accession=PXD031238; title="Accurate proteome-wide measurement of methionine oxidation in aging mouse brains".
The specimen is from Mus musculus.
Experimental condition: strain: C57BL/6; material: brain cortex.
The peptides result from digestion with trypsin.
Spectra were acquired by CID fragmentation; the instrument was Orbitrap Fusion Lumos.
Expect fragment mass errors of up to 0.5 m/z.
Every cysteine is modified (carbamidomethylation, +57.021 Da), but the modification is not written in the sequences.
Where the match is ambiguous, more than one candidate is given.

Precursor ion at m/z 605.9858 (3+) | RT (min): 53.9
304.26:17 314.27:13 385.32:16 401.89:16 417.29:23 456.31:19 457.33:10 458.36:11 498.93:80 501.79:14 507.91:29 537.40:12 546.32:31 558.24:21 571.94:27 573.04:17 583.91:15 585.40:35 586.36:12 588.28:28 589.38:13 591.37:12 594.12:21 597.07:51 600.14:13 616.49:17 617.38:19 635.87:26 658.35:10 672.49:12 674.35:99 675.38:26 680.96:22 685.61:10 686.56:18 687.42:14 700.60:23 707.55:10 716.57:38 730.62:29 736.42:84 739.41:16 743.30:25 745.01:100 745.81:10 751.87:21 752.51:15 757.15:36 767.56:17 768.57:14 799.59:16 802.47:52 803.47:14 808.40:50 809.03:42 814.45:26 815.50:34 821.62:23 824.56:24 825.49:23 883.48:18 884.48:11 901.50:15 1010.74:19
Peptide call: SLLAAESAASLQGAELER
ID confidence: high, 99%
Calculated monoisotopic mass: 1814.9374 Da | Intensity explained: 54% | Cleavages seen: 15 of 17 | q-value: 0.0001 | Protein match: Proton myo-inositol cotransporter (Slc2a13, Q3UHK1) | Observed mass: 1814.936 Da | Order taken from the database: S1-L2, S7-A8
Peaks accounted for:
- y2, 304.26
- y3, 417.29
- y4, 546.32
- y5, 617.38
- y6, 674.35
- y7, 802.47
- y7^2+, 401.89
- y9^2+, 501.79
- y10^2+, 537.40
- y12^2+, 616.49
- y13^2+, 680.96
- y14^2+, 716.57
- y15^2+, 751.87
- y16^2+, 808.40
- b3, 314.27
- b4, 385.32
- b5, 456.31
- b6, 585.40
- b9, 814.45
- b10, 901.50
- b11^2+, 507.91
- b12^2+, 571.94
- b14^2+, 635.87
- b15^2+, 700.60
- b16^2+, 757.15
- b17^2+, 821.62
- b10-H2O, 883.48
- b11-H2O^2+, 498.93
- b6 M+1, 586.36
- y6 M+1, 675.38
- y7 M+1, 803.47
- b10-H2O M+1, 884.48